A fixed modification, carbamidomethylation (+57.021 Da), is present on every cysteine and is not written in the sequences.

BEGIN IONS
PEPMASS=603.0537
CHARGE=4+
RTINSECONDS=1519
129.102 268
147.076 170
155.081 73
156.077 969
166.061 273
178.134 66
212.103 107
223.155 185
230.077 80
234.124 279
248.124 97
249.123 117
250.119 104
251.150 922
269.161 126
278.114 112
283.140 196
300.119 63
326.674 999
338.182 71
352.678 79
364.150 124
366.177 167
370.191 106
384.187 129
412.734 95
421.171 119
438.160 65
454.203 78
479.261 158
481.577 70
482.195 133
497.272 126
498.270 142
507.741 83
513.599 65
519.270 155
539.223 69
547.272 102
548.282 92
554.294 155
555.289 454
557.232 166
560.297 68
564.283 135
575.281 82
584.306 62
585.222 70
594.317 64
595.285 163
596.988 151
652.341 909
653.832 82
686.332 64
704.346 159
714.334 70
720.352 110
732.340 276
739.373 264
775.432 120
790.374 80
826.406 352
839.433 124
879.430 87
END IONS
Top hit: LHSEQHPGQLKDNVSSPGGATIH - very high
Mods: none
Molecular formula: C102H161N33O35
Theoretical neutral mass: 2408.1833 Da
Bonds covered: 13 of 22
Protein: Pyrroline-5-carboxylate reductase 1, mitochondrial (PYCR1, P32322)
Location: 218-240
Taxon: Homo sapiens
Peptide ends: one end was not made by the enzyme
Peak assignments:
mz,ion
155.081,int(PG)
156.077,y1
212.103,int(PGG)
223.155,a2
230.077,int(DN)
251.150,b2
269.161,y2
283.140,int(PGQ)
326.674,y7 2+
338.182,b3
370.191,y8 2+
384.187,int(PGGAT)
497.272,int(PGGATI)
498.270,y5
507.741,b9 2+
555.289,y6
564.283,b10 2+
595.285,b5
652.341,y7
704.346,a6
714.334,b6-H2O
720.352,y21 3+
732.340,b6
739.373,y8
826.406,y9
839.433,y17 2+
879.430,b16 2+

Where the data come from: Taxon: Homo sapiens. Anti-HA immunoprecipitation from HEK 293T cells; S-trap digestion with chymotrypsin, reduction and alkylation, Oasis HLB cleanup; nanoAcquity nanoLC on Q Exactive Plus, DDA Top10; Proteome Discoverer search for arginine methylation. Sample conditions: strain: HEK 293T; extract: chymotrypsin digest. Enzyme used for proteolysis: chymotrypsin. Fragmented by HCD.